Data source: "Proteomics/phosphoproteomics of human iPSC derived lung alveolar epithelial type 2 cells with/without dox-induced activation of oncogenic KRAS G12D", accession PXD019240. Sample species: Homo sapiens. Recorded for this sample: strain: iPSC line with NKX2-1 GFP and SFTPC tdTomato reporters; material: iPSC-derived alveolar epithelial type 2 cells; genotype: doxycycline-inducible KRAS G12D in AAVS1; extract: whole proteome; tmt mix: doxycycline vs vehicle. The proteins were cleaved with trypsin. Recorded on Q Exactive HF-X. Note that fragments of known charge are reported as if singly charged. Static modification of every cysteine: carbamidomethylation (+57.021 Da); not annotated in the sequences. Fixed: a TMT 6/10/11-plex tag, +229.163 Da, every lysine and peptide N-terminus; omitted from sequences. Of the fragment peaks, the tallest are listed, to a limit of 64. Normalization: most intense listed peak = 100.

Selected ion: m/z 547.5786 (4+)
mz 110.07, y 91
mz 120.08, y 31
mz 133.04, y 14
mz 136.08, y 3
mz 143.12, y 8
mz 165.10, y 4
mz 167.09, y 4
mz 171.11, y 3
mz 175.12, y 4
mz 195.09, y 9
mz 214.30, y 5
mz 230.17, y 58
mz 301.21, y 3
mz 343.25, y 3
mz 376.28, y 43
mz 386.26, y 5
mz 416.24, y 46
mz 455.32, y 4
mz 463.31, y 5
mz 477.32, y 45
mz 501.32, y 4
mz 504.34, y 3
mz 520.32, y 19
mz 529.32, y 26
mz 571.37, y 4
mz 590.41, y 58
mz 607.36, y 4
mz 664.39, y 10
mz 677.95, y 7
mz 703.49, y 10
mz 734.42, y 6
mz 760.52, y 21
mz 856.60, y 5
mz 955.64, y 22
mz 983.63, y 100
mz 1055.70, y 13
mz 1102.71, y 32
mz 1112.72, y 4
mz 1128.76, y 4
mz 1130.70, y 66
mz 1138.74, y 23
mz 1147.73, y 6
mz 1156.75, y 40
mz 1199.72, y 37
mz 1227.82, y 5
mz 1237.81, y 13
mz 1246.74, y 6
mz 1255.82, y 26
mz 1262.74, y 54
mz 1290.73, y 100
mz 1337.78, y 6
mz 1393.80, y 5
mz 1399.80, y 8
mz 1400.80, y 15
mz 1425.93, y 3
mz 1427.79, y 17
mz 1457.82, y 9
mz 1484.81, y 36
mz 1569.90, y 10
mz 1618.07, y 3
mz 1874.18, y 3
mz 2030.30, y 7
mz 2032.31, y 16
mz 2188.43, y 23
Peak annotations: 376.28 y1 +K, 477.32 y2 +T, 590.41 y3 +L, 703.49 y4 +I, 760.52 y5 +G, 301.21 b1 +A, 416.24 b2 +D, 529.32 b3 +I, 983.63 b5 +PK, 1130.70 b6 +F, 1290.73 b7 +C, 1427.79 b8 +H, 1484.81 b9 +G, 501.32 a3, 955.64 a5, 1102.71 a6, 1262.74 a7, 1399.80 a8, 143.12 int(GI-CO), 167.09 int(HG-CO), 171.11 int(GI), 195.09 int(HG), 455.32 int(PK), 110.07 H immonium, 120.08 F immonium, 133.04 C(cam) immonium, 230.17 intact tag
Suggested sequence: ADIPKFCHGILTK
Certainty: almost certain, 99%
Intensity explained: 72%
Cleavages seen: 11 of 12
Source protein: Golgi apparatus protein 1 (GLG1, Q92896)
Residues: 944-956
Neutral mass: 2186.285 Da
Order taken from the database: P4-K5